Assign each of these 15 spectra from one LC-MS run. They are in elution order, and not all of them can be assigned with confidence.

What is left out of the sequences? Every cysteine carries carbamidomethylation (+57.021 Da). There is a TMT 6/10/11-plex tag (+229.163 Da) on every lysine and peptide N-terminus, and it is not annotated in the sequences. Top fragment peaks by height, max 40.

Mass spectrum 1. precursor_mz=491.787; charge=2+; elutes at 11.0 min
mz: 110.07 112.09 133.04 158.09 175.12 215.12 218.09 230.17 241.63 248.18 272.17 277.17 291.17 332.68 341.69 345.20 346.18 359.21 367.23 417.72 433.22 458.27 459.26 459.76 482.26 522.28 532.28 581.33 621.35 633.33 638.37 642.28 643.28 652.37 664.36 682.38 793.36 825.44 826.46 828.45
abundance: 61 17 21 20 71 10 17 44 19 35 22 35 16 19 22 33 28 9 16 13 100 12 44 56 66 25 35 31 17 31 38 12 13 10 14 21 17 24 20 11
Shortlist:
1) DHGLVGR	firm, 99%
Modified residues: only the fixed ones; Calculated monoisotopic mass: 981.5559 Da; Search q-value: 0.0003
Peak assignments: imm(H) 110.07, imm(R-NH3) 112.09, y1-NH3 158.09, y1 175.12, y2-NH3 215.12, tag ion 230.17, b1 345.20, b2 482.26, y6-NH3 621.35, y6 638.37

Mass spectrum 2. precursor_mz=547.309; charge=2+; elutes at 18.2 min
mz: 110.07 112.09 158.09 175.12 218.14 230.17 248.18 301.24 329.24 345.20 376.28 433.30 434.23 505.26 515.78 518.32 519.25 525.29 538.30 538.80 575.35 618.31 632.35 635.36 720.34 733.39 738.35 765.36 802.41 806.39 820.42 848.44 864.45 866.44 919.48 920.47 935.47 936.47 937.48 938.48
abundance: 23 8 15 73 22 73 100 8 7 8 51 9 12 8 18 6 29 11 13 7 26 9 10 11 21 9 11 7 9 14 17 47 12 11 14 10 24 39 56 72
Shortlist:
1) SSDLTSVR	firm, 99%
Modified residues: only the fixed ones; Calculated monoisotopic mass: 1092.5978 Da; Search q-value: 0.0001
Peak assignments: imm(R-NH3) 112.09, y1-NH3 158.09, y1 175.12, tag ion 230.17, b3 519.25, precursor-H2O^2 538.30, precursor-NH3^2 538.80, y5 575.35, b4 632.35, b5 733.39, b6-H2O 802.41, b6 820.42, b7 919.48

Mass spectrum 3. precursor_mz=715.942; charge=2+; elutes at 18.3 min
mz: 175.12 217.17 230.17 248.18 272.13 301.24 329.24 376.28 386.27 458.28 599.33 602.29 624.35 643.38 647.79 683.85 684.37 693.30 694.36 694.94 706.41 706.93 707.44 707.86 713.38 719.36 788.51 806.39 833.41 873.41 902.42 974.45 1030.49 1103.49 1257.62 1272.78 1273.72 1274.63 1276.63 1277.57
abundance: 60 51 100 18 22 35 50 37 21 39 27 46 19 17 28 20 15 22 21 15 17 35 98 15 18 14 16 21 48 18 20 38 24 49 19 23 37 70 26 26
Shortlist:
1) RQEIVAEK	good, 90%
Modified residues: only the fixed ones; Calculated monoisotopic mass: 1429.8659 Da; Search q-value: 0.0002
Peak assignments: tag ion 230.17, y1 376.28, b1 386.27, b3 643.38, precursor-H2O^2 706.93, y5 788.51

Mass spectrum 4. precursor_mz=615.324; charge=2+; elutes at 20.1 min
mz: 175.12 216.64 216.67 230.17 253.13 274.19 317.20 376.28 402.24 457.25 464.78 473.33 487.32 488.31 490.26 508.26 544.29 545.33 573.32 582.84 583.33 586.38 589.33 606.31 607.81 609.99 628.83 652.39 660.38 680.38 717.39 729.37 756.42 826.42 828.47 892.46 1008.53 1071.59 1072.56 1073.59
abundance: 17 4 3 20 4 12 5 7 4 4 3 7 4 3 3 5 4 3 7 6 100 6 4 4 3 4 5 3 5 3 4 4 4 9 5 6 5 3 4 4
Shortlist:
1) STYVM(ox)EVR	good, 90%
Modified residues: oxidation on M5; Calculated monoisotopic mass: 1228.6325 Da; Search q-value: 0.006
Peak assignments: y1 175.12, tag ion 230.17, y2 274.19, b1 317.20, precursor-CH4SO^2 583.33, precursor-H2O^2 606.31, a4 652.39, b4 680.38, b6-CH4SO 892.46

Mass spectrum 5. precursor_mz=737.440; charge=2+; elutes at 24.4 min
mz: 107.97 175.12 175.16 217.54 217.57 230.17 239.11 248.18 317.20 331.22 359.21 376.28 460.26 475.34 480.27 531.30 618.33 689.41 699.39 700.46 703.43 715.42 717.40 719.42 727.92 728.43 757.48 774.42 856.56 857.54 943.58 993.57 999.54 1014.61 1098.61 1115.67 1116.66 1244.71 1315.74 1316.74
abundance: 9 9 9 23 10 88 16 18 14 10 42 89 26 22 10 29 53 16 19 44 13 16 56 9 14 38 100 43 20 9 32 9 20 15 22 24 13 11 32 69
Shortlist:
1) ETASVGPQVK	firm, 99%
Modified residues: only the fixed ones; Calculated monoisotopic mass: 1472.8604 Da; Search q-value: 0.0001
Peak assignments: tag ion 230.17, a1 331.22, b1 359.21, y1 376.28, b2 460.26, y2 475.34, b3 531.30, b4 618.33, a5 689.41, b5-H2O 699.39, y4 700.46, b5 717.40, precursor-H2O^2 728.43, y5 757.48, b6 774.42, y7 943.58, b8 999.54, y8 1014.61, y9 1115.67

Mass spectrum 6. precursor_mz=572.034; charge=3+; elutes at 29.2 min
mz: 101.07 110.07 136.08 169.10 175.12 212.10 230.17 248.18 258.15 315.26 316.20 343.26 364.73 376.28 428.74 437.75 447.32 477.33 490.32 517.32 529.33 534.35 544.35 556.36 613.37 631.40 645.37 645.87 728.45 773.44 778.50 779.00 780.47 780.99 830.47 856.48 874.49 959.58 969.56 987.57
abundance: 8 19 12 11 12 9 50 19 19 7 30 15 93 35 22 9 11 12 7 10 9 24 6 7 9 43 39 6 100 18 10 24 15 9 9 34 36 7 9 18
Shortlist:
1) LKGPEQLNK	fair, 80%
Peak assignments: imm(Q) 101.07, tag ion 230.17, a1 315.26, b1 343.26, y1 376.28, y2 490.32, b6^2 556.36

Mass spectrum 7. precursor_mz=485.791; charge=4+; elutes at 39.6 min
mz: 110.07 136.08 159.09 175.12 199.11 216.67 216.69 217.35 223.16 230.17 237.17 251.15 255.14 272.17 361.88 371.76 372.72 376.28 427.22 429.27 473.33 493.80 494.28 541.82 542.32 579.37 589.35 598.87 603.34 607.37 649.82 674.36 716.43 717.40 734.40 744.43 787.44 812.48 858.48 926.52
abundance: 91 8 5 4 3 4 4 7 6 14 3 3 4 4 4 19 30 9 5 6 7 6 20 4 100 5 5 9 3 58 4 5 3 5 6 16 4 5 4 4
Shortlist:
1) YTIHIPEDLKPR	firm, 99%
Modified residues: only the fixed ones; Calculated monoisotopic mass: 1939.1297 Da; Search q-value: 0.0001
Peak assignments: imm(H) 110.07, imm(Y) 136.08, y1 175.12, IH-CO internal 223.16, tag ion 230.17, IH internal 251.15, y2-NH3 255.14, y2 272.17, y7^3 361.88, y4^2 371.76, b4^2 372.72, y5^2 429.27, y6^2 493.80, b2 494.28, y7^2 542.32, a3 579.37, b11^3 589.35, y8^2 598.87, b3 607.37, a4 716.43, b4 744.43, PEDLK internal 812.48

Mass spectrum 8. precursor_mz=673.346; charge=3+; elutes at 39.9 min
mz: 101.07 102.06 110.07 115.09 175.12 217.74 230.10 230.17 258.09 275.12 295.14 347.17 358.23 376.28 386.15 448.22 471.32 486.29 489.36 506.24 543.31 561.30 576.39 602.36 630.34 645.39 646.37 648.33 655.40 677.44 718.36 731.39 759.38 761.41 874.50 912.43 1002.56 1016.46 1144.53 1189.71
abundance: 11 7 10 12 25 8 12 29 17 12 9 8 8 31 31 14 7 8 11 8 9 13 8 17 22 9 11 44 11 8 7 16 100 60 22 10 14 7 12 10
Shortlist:
1) QQGSEPCQILSLTGDR	firm, 99%
Modified residues: only the fixed ones; Calculated monoisotopic mass: 2017.0101 Da; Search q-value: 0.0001
Peak assignments: imm(Q) 101.07, imm(E) 102.06, y1 175.12, PC-CO internal 230.10, tag ion 230.17, PC internal 258.09, y3 347.17, b1 358.23, PCQ internal 386.15, y4 448.22, b2 486.29, b3 543.31, y5 561.30, b4 630.34, y6 648.33, a5 731.39, b5 759.38, y7 761.41, y8 874.50, y9 1002.56, b7 1016.46, b8 1144.53

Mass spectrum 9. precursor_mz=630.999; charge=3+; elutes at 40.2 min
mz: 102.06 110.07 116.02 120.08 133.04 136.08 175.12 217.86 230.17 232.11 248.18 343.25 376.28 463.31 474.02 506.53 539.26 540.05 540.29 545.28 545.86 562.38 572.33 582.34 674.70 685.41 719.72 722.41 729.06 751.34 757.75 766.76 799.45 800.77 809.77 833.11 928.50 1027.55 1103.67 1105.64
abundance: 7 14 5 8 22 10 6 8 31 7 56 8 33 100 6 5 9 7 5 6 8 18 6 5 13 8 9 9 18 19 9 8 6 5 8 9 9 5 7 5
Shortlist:
1) SGPTLNEVIPDSYNR	good, 90%
Modified residues: only the fixed ones; Calculated monoisotopic mass: 1889.9686 Da; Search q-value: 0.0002
Peak assignments: imm(E) 102.06, imm(Y) 136.08, y1 175.12, tag ion 230.17, y4 539.26, b4 572.33, b5 685.41, y6 751.34, b6 799.45, b7 928.50, b8 1027.55

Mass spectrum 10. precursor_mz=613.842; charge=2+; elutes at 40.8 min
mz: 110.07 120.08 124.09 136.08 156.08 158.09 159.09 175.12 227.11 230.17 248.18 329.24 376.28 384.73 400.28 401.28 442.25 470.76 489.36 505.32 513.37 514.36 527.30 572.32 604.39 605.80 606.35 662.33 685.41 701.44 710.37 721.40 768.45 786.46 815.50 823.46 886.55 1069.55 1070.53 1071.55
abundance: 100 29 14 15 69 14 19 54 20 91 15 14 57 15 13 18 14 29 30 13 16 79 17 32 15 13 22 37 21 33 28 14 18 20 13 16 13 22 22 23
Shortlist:
1) FEGFIQTR	good, 90%
Modified residues: only the fixed ones; Calculated monoisotopic mass: 1225.6658 Da; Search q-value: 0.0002
Peak assignments: imm(F) 120.08, y1-NH3 158.09, y1 175.12, tag ion 230.17, b4 710.37, y6 721.40, b5 823.46

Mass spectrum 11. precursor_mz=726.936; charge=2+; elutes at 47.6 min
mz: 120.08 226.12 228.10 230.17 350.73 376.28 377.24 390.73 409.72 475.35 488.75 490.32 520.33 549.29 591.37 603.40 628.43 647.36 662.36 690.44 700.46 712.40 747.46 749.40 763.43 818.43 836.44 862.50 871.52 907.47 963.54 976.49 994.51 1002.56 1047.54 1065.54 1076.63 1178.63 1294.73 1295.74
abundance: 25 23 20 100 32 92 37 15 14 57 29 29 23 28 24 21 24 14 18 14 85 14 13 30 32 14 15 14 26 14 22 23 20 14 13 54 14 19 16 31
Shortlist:
1) FITVGWGSK	firm, 99%
Modified residues: only the fixed ones; Calculated monoisotopic mass: 1451.8542 Da; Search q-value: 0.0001
Peak assignments: imm(F) 120.08, tag ion 230.17, y1 376.28, b1 377.24, b2 490.32, y3 520.33, b3 591.37, b4 690.44, b5 747.46, y5 763.43, y6 862.50, y7 963.54, y8 1076.63
Likely co-fragmented peptide: FGDLSSASAIMGNPQVK, 3+, precursor 727.40. Ions: y2 475.35, b3 549.29, y3 603.40, y4 700.46, b5 749.40, b6 836.44, y6 871.52, b7 907.47, b8 994.51, y7 1002.56, b9 1065.54, b10 1178.63

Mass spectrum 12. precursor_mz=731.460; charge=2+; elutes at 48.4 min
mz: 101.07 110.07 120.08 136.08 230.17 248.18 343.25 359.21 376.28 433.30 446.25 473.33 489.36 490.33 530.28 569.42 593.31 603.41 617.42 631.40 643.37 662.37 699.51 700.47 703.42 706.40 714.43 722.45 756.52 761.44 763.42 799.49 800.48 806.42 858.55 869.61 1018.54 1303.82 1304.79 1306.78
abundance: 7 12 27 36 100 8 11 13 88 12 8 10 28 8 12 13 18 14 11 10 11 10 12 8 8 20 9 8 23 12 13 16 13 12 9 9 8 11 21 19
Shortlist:
1) ESFLGPILK	firm, 99%
Modified residues: only the fixed ones; Calculated monoisotopic mass: 1460.9008 Da; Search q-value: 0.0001
Peak assignments: imm(F) 120.08, tag ion 230.17, b1 359.21, y1 376.28, b2 446.25, y2 489.36, b3 593.31, y4 699.51, b4 706.40, precursor-H2O^2 722.45, y5 756.52, b5 763.42, y6 869.61

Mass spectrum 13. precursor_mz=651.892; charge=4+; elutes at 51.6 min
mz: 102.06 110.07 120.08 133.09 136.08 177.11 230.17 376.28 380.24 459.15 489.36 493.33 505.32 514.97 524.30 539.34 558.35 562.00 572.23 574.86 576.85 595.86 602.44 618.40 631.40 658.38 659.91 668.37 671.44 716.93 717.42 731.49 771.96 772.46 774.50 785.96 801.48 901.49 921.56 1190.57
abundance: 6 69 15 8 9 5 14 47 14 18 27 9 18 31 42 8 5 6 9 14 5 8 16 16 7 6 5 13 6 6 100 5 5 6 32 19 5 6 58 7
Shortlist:
1) GKDILYIGDHIFGDILK	firm, 99%
Modified residues: only the fixed ones; Calculated monoisotopic mass: 2603.5295 Da; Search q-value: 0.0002
Peak assignments: imm(H) 110.07, imm(F) 120.08, imm(Y) 136.08, tag ion 230.17, y1 376.28, b3^2 380.24, y2 489.36, b5^2 493.33, b10^3 524.30, b11^3 562.00, b6^2 574.86, y3 602.44, b7^2 631.40, b8^2 659.91, b14^3 668.37, b9^2 717.42, y5 774.50, b10^2 785.96, y6 921.56

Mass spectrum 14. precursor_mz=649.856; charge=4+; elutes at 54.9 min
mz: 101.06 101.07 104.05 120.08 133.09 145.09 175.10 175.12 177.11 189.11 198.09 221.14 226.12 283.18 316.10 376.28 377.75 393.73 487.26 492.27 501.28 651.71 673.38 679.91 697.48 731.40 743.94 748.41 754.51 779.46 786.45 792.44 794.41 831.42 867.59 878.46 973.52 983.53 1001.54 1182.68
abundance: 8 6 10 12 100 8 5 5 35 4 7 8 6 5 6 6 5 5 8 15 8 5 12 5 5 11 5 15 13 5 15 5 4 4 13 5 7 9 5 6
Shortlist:
1) SFAVGTLAESIQGLGAASAQFVSR	tentative, 60%
Peak assignments: imm(Q) 101.07, imm(F) 120.08, y1 175.12, b5-H2O 673.38, b6 792.44, y7 794.41, y20-NH3^2 973.52

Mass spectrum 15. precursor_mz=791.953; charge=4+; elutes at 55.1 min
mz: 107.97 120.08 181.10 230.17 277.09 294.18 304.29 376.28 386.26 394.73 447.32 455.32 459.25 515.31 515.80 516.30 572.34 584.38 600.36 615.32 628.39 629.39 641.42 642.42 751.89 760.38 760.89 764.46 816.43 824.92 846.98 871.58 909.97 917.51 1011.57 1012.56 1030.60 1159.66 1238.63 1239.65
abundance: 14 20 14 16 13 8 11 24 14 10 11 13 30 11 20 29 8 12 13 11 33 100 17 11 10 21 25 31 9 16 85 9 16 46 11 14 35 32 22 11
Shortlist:
1) LQGIM(ox)ELLESIPKPEPVTDVSAPAR	good, 90%
Modified residues: oxidation on M5; Calculated monoisotopic mass: 3163.7568 Da; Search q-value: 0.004
Peak assignments: tag ion 230.17, y6 600.36, b4 641.42, y8 816.43, y14^2 846.98, b6 917.51, y17^2 1011.57, y10 1012.56, b7 1030.60, y12 1238.63

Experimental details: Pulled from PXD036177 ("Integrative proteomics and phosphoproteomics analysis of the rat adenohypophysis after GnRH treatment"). Organism: Rattus norvegicus. Sample details: material: adenohypophysis; multiplexed conditions: negative control and GnRH (gonadorelin) treated. Proteins were subjected to digestion with trypsin. Precursors were fragmented using HCD; instrument: Q Exactive HF.